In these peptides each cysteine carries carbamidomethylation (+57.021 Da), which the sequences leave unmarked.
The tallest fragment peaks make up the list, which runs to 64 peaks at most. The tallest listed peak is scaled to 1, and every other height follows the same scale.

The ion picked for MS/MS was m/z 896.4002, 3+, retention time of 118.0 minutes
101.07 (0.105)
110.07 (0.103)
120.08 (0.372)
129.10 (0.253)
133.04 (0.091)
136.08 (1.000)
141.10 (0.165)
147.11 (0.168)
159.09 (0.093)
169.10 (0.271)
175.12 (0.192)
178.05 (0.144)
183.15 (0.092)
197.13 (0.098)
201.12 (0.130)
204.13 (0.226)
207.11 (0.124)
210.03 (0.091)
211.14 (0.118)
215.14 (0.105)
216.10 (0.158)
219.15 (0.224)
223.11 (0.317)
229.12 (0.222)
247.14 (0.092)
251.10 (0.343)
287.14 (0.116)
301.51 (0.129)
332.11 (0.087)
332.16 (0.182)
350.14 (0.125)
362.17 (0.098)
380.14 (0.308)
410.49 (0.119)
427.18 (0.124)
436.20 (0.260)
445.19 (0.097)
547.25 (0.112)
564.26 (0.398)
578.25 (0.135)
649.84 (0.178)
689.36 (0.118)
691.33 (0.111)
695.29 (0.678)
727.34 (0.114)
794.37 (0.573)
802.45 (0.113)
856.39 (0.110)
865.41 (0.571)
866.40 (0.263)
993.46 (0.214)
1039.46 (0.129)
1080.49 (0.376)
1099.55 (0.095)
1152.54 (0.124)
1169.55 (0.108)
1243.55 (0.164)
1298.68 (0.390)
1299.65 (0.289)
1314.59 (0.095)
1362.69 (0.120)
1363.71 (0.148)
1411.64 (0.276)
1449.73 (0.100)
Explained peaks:
immonium Y	136.08
y5	695.29
y6	794.37
y7	865.41
y4	564.26
y9	1080.49
immonium F	120.08
internal-SY	251.10
internal-SY-CO	223.11
y12	1411.64
internal-PA	169.10
y3	436.20
a2	219.15
y8	993.46
y1	175.12
internal-YPA	332.16
internal-PA-CO	141.10
y10	1243.55
internal-SQ	216.10
b5	578.25
internal-SQA	287.14
b6	691.33
immonium Q	101.07
internal-TI	215.14
internal-TI-H2O	197.13
b3	362.17
internal-DDTI	445.19
y11	1314.59
b2	247.14
immonium C(cam)	133.04
Leading candidate: FVDDTIYGDSYPAYSQAVMQTCR
Probability: 99%
Mods: only the fixed ones; Calculated mass: 2686.1680 Da; Intensity explained: 60%; Bond coverage: 15 of 22; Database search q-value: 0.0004; Observed mass: 2686.179 Da

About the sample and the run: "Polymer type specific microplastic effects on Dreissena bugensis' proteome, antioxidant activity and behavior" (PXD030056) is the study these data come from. The sample was taken from Dreissena rostriformis bugensis. The sample: material: digestive gland. The proteins underwent trypsin digestion. The instrument used was Q Exactive HF-X.